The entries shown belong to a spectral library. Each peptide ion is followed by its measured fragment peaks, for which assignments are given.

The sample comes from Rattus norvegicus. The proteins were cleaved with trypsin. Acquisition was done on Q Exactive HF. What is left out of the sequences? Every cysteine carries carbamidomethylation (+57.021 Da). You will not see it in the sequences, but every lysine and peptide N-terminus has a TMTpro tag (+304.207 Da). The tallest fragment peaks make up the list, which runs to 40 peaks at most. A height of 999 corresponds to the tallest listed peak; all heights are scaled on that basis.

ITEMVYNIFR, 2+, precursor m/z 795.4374
115.086(20) | 120.081(50) "immonium F" | 136.076(60) "immonium Y" | 175.119(118) "y1" |
230.170(32) | 233.180(29) | 278.113(24) | 290.150(23) |
305.161(37) "y2-NH3" | 305.214(57) "whole tag" | 322.187(20) "y2" | 390.303(57) "a1" |
418.298(74) "b1" | 435.272(21) "y3" | 451.320(36) | 460.251(20) |
532.287(26) "y4-NH3" | 648.389(67) "b3" | 712.377(28) "y5" | 779.429(116) "b4" |
811.445(23) "y6" | 878.497(128) "b5" | 942.486(93) "y7" | 1010.545(21) |
1041.560(35) "b6" | 1071.528(41) "y8" | 1155.605(53) "b7" | 1172.576(181) "y9" |
1285.659(40) | 1357.694(56) | 1360.705(43) | 1384.703(39) |
1388.719(28) | 1411.707(103) | 1415.719(140) | 1428.729(999) |
1432.742(936) | 1457.727(55) | 1460.735(76) | 1589.865(659) "precursor"
Estimated probability: 99%

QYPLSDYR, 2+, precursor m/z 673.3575
110.071(28) | 136.076(100) "immonium Y" | 158.092(45) "y1-NH3" | 175.119(185) "y1" |
183.149(28) | 206.092(29) | 230.170(52) | 233.180(35) |
305.214(70) "whole tag" | 321.155(85) "y2-NH3" | 323.225(28) | 338.182(999) "y2" |
376.251(25) | 388.288(24) | 405.278(40) "a1" | 413.203(45) "internal-PLSD" |
433.273(220) "b1" | 568.341(63) "a2" | 576.265(33) "internal-PLSDY" | 596.336(236) "b2" |
637.330(32) | 733.350(62) "y6-NH3" | 744.458(48) | 750.377(105) "y6" |
806.472(34) "b4" | 896.414(32) "y7-NH3" | 913.441(84) "y7" | 1008.532(229) "b6" |
1113.524(54) | 1116.534(54) | 1167.540(101) | 1171.552(129) |
1183.646(109) | 1184.559(570) | 1187.655(111) | 1188.572(926) |
1214.558(89) | 1238.659(24) | 1344.779(316) | 1345.702(403) "precursor"
Estimated probability: 99%

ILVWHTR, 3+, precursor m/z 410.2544
110.071(259) "immonium H" | 158.092(25) "y1-NH3" | 159.092(633) "immonium W" | 170.060(36) |
175.119(208) "y1" | 187.086(34) | 195.655(60) | 198.111(41) "y3-H2O^2" |
207.116(106) "y3^2" | 239.114(51) "internal-HT" | 258.158(26) "y2-H2O" | 259.140(25) "y2-NH3" |
276.166(203) "y2" | 305.214(166) "whole tag" | 307.119(35) | 322.240(31) |
324.145(157) "internal-WH" | 334.162(31) | 378.188(39) | 390.303(245) "a1" |
395.215(43) "y3-H2O" | 396.199(88) "y3-NH3" | 413.225(513) "y3" | 417.295(39) |
418.298(999) "b1" | 423.212(27) "internal-VWH" | 425.193(28) "internal-WHT" | 451.320(47) |
503.387(57) "a2" | 530.378(30) | 531.382(859) "b2" | 564.267(36) |
581.294(27) "y4-H2O" | 582.278(224) "y4-NH3" | 599.304(810) "y4" | 602.456(47) "a3" |
630.451(247) "b3" | 698.373(248) "y5" | 811.456(159) "y6" | 924.540(21)
Estimated probability: 99%

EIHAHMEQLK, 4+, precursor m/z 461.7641
110.071(717) "immonium H" | 136.076(38) | 181.108(66) "internal-HA-CO" | 197.128(51) |
209.103(81) "internal-HA" | 230.170(48) | 233.180(35) | 261.090(31) "internal-ME" |
269.107(52) "internal-HM" | 305.214(142) "whole tag" | 323.225(68) | 340.143(30) "internal-AHM" |
380.139(34) "internal-HME-H2O" | 388.288(62) | 398.149(34) "internal-HME" | 406.262(32) "a1" |
434.256(262) "b1" | 450.317(48) | 451.320(999) "y1" | 519.346(33) "a2" |
547.341(206) "b2" | 564.404(233) "y2" | 607.409(30) | 656.405(97) "a3" |
675.436(96) "y3-NH3" | 684.400(464) "b3" | 727.442(61) "a4" | 755.436(640) "b4" |
786.468(51) | 847.529(106) | 864.500(685) "a5" | 892.495(731) "b5" |
995.540(124) "a6" | 1023.535(235) "b6" | 1074.653(77) | 1124.582(150) "a7" |
1152.578(554) "b7" | 1169.605(175) | 1252.642(38) "a8" | 1280.635(170) "b8"
Estimated probability: 99%